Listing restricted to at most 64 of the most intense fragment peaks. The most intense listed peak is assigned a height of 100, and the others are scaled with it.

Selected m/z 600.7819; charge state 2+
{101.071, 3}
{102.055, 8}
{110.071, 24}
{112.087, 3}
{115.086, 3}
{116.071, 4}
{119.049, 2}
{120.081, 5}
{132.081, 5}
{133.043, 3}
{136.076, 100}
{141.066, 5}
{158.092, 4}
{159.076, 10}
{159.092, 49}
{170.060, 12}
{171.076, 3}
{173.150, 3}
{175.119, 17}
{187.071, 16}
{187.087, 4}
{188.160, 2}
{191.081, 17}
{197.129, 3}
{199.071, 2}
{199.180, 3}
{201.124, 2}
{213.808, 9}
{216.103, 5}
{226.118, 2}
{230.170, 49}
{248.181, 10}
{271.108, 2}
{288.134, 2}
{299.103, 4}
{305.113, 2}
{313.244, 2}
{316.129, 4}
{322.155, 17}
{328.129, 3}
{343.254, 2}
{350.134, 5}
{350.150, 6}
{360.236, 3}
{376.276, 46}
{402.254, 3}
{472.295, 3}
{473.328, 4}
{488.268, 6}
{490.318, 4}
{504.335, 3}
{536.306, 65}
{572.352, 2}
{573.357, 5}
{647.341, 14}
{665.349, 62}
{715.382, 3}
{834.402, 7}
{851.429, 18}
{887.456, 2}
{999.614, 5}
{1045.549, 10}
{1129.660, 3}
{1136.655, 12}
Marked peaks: Imm-E = 102.055 | Imm-C(cam) = 133.043 | Imm-Y = 136.076 | a2 = 159.076 | Imm-W = 159.092 | b2 = 187.071 | whole tag = 230.170 | internal WE-CO = 288.134 | internal WE = 316.129 | internal YW-CO = 322.155 | b3 = 350.134 | internal YW = 350.150 | y1 = 376.276 | y2 = 536.306 | y3-H2O = 647.341 | y3 = 665.349 | y4-NH3 = 834.402 | y4 = 851.429
Sequences that fit:
  GEYWEC[+57.0215]K[+229.1629], strong
Precursor mass error: +0.7 ppm
Intensity explained: 67%
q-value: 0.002
Protein's organism: Homo sapiens
Residues the ladder does not order: G1-E2

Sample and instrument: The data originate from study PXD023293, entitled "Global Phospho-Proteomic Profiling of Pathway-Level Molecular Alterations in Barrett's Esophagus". Organism(s): Homo sapiens. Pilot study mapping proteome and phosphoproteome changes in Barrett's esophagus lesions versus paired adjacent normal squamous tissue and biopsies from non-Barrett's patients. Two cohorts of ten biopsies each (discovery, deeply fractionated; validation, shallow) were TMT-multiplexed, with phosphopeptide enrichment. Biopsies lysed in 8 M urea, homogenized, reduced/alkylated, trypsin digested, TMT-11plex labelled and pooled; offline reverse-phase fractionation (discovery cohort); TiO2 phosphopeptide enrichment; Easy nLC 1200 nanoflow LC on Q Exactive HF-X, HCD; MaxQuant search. The sample: material: esophageal biopsy; multiplexed: Barrett's esophagus, paired adjacent normal and non-Barrett's control biopsies. Protease: trypsin. Instrument of acquisition: Q Exactive HF-X. Fragment m/z values are singly charged equivalents where a charge could be assigned, and as recorded otherwise.